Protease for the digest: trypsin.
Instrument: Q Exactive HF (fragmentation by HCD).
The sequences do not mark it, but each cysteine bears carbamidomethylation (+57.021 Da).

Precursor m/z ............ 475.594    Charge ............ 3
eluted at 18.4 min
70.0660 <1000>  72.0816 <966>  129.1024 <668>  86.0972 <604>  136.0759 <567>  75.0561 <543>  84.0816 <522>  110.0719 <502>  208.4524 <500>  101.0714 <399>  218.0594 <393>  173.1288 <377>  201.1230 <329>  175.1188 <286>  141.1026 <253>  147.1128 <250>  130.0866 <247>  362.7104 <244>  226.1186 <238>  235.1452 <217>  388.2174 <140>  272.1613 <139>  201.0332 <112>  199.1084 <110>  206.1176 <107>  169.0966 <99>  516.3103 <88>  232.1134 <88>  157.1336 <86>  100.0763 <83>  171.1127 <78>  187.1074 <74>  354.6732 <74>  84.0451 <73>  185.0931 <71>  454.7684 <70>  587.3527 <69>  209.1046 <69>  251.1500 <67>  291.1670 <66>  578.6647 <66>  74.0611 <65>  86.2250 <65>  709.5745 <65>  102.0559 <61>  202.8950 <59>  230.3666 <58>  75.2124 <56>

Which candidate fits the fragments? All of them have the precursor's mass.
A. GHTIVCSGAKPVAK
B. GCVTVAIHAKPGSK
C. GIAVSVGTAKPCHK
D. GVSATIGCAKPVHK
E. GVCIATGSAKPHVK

Pick B, GCVTVAIHAKPGSK. b and y ions that find a matching peak: 2 for A, 9 for B, 3 for C, 2 for D and 2 for E.

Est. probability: 99%
Peaks accounted for:
| m/z | ion |
|---|---|
| 70.0660 | imm(P) |
| 72.0816 | imm(V) |
| 129.1024 | y1-H2O |
| 86.0972 | imm(L/I) |
| 84.0816 | imm(K-NH3) |
| 110.0719 | imm(H) |
| 218.0594 | b2 |
| 173.1288 | int VT-CO |
| 201.1230 | int VT |
| 147.1128 | y1 |
| 130.0866 | y1-NH3 |
| 362.7104 | y7^2 |
| 388.2174 | y4 |
| 272.1613 | int TVA |
| 516.3103 | y5 |
| 171.1127 | int VA |
| 454.7684 | y9^2 |
| 587.3527 | y6 |
| 209.1046 | int HA |
| 251.1500 | int IH |
| 291.1670 | y3 |
| 74.0611 | y1^2 |